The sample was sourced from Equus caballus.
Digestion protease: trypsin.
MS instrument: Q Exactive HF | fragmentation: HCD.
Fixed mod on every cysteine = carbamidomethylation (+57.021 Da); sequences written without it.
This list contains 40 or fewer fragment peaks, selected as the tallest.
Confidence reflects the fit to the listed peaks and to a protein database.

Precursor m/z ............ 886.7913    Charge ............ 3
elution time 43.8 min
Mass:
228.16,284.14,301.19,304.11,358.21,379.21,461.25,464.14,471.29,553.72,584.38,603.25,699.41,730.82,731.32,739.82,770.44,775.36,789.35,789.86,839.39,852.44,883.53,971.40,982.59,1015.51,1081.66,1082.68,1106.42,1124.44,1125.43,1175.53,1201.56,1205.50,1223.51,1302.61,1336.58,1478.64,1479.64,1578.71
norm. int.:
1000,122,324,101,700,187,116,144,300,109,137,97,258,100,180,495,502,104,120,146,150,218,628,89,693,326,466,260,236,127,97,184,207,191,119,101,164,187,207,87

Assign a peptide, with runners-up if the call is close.
  LQHPQTFYCTSDVVVIADILGPGK, very high

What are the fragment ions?
358.21 is y4; 982.59 is y10; 883.53 is y9; 770.44 is y8; 739.82 is b12++; 1081.66 is y11; 1015.51 is b8; 301.19 is y3; 471.29 is y5; 699.41 is y7; 852.44 is b7; 1479.64 is b12 isotope; 1478.64 is b12; 379.21 is b3; 1175.53 is b9; 731.32 is b12-NH3++; 789.86 is b13++ isotope; 464.14 is internal CTSD; 584.38 is y6; 789.35 is b13++; 304.11 is internal TSD; 730.82 is b12-H2O++